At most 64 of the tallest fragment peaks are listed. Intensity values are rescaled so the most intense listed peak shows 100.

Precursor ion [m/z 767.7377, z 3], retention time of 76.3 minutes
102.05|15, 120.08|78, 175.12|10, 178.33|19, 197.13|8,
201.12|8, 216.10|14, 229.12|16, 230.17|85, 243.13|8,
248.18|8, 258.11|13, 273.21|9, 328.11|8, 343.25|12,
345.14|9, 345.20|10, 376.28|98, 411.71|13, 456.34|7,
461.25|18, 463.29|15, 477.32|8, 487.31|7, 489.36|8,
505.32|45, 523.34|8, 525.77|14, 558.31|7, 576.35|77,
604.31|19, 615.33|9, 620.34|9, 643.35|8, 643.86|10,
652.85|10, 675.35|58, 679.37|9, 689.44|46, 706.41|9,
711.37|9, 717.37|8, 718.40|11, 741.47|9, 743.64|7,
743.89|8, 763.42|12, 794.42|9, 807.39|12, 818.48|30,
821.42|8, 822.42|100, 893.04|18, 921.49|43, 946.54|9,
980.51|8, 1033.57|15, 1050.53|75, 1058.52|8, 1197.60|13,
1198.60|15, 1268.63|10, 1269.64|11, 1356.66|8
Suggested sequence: (tmt)-STGEAFVQ(deam)FASQEIAEK(tmt)
Match confidence: 99%
Formula: C97[13C]8H163N21[15N]2O34
Monoisotopic mass: 2300.1942 Da
Mass error: -1.3 ppm
Bonds covered: 13 of 16
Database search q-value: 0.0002
Residues whose order the peaks leave open: S1-E4
Identified fragments:
102.05: imm. E
120.08: imm. F
201.12: int(VQ(deam)-28)
216.10: int(SQ)
229.12: int(VQ(deam))
230.17: whole tag
243.13: int(EI)
258.11: int(QE)
345.14: int(SQE)
376.28: y1
487.31: y2-18
505.32: y2
576.35: y3
604.31: b4
675.35: b5
689.44: y4
794.42: a6
818.48: y5
822.42: b6
921.49: b7
946.54: y6
1033.57: y7
1050.53: b8
1197.60: b9
1198.60: b9 isotope
1268.63: b10
1269.64: b10 isotope

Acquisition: organism=Mus musculus. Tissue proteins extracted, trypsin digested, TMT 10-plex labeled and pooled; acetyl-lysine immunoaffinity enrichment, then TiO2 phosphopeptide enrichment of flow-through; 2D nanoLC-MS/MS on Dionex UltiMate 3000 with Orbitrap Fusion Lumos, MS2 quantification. The sample: strain: C57BL/6J; material: quadriceps muscle; extract: TiO2 phosphopeptide enrichment (acetyl-lysine flow-through); sex: female; mixed groups: young, aged, aged + Corylin, pooled reference. Proteins were digested with trypsin. The spectra were recorded on Orbitrap Fusion Lumos.